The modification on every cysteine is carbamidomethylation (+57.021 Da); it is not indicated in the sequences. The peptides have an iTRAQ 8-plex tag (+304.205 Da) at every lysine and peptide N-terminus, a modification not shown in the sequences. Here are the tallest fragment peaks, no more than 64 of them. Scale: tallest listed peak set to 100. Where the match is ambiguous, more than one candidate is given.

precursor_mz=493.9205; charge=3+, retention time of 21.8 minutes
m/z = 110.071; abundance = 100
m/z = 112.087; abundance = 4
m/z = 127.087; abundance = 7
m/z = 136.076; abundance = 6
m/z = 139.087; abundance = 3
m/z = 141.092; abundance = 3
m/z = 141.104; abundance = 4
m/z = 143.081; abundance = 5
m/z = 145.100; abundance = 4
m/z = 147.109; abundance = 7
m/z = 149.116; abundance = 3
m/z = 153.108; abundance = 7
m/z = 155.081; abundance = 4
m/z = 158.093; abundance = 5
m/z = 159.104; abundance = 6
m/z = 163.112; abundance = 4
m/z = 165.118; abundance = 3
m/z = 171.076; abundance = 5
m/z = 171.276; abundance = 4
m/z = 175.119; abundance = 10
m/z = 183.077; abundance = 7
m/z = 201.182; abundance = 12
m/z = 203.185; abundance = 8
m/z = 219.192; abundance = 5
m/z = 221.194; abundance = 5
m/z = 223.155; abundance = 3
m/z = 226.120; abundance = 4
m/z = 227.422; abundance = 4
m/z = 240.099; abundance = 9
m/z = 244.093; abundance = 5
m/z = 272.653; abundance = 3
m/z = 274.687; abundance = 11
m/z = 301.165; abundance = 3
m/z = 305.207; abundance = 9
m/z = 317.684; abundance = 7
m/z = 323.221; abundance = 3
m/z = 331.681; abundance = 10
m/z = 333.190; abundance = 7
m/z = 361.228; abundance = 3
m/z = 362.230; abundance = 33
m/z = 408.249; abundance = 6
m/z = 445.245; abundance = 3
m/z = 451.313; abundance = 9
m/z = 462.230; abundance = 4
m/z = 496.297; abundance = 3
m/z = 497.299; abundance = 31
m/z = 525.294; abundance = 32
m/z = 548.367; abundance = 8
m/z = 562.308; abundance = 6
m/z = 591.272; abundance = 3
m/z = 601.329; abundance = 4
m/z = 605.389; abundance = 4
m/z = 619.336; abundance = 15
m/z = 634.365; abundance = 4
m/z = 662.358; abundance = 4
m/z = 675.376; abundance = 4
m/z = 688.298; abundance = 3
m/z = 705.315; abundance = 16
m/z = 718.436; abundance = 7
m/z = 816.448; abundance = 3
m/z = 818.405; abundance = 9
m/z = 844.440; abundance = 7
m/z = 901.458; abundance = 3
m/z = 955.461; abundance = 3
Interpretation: GYHLNEEGTR (confidence 99%)
Mods: only the fixed ones; Elemental formula: C56[13C]7H98N19[15N]O21; Calculated monoisotopic mass: 1478.7421 Da; Cleavages seen: 8 of 9; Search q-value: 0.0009; Precursor neutral mass: 1478.740 Da
Marked peaks: immonium H = 110.071, b1+ = 362.230, b2+ = 525.294, a2+ = 497.299, y6+ = 705.315, y1+ = 175.119, b3++ = 331.681, y7+ = 818.405, y3+ = 333.190, immonium Y = 136.076, y1-NH3+ = 158.093, NE internal = 244.093, b3+ = 662.358, y4+ = 462.230, a3+ = 634.365, immonium R-NH3 = 112.087, y8+ = 955.461, y5+ = 591.272, b5++ = 445.245, y6-NH3+ = 688.298

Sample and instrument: The biological material was derived from Capra hircus. Conditions of this sample: strain: Anhui white goat; material: ovary; itraq mix: prepubertal and pubertal ovaries. Digestion was done with trypsin. Instrument for these spectra: Q Exactive HF.